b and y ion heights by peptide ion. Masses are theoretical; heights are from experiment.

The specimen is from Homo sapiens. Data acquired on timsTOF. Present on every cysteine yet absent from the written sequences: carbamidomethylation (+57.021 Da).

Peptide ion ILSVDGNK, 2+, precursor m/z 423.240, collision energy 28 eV
BEGIN PEAKS
227.175,465 "b2+"
261.156,419 "y2+"
318.177,398 "y3+"
433.204,401 "y4+"
532.273,211 "y5+"
619.305,1000 "y6+"
732.389,352 "y7+"
END PEAKS

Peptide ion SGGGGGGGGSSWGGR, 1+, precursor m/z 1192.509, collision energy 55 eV
BEGIN PEAKS
475.241,369 "y4+"
562.273,1000 "y5+"
763.348,500 "y8+"
934.413,961 "y11+"
991.434,177 "y12+"
1048.455,338 "y13+"
1105.477,692 "y14+"
END PEAKS

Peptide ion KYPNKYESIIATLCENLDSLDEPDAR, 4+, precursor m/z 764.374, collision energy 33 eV
BEGIN PEAKS
458.236,584 "y4+"
503.261,600 "b4+"
562.293,640 "b9++"
587.278,688 "y5+"
622.791,784 "y11++"
702.305,240 "y6+"
761.419,1000 "b13++"
815.389,448 "y7+"
902.421,416 "y8+"
905.956,856 "b15++"
962.977,784 "b16++"
1010.494,496 "b8+"
1017.448,344 "y9+"
1077.033,648 "b18++"
END PEAKS